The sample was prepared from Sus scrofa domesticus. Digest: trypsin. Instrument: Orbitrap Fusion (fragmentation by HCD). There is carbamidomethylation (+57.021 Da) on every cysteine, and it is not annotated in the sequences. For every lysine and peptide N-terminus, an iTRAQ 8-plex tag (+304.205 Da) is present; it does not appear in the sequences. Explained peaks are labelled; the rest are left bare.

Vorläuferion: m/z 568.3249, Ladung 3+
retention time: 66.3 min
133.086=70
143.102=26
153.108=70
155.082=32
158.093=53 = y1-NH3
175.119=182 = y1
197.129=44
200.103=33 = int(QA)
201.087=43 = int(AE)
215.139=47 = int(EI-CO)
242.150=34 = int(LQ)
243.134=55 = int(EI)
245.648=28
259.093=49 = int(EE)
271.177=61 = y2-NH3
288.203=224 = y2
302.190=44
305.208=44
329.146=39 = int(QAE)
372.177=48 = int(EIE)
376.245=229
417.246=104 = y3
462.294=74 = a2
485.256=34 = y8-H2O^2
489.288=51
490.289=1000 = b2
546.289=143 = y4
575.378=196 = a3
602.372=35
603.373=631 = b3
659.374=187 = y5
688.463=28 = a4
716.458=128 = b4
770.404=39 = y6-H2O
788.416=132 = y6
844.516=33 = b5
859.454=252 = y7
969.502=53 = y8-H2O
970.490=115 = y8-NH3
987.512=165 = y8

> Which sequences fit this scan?
ANLLQAEIEELR
Posterior probability: 99%
Competing matches: none found

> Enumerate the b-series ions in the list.
b2, b3, b4 and b5.

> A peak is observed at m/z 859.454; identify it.
That's y7 at m/z 859.454, in other words the last 7 residues (AEIEELR), charge 1+.

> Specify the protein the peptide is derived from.
Myosin-2 (MYH2, Q9TV63), residues 1682 to 1693 (other genes whose proteins hold it: 7).

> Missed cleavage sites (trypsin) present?
There are none.